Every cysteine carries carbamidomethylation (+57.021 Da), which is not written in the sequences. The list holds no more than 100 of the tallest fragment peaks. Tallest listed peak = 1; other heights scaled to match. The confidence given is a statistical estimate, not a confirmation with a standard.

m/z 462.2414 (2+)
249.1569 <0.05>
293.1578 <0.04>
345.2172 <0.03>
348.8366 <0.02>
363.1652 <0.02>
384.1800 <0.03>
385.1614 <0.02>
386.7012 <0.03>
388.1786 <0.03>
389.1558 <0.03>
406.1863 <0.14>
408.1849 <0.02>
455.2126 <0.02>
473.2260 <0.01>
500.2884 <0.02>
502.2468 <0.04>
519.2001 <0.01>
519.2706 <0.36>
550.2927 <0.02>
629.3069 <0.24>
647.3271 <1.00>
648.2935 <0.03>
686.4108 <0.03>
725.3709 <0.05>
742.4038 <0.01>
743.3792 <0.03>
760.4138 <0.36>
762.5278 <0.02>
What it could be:
1. YLQLCAR (0.99)
Modifications: only the fixed ones; Molecular formula: C40H66N12O11S; Precursor neutral mass: 922.468 Da; Residues the ladder does not order: C5-R7
Assignments:
406.1863 → y3
519.2706 → y4
647.3271 → y5
760.4138 → y6
388.1786 → y3-H2O
389.1558 → y3-NH3
502.2468 → y4-NH3
743.3792 → y6-NH3
500.2884 → b4-H2O
249.1569 → a2

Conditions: Species of origin: Flavobacterium johnsoniae. The sample: medium: CYE medium. The proteins had been digested by trypsin. Instrument for these spectra: timsTOF Pro.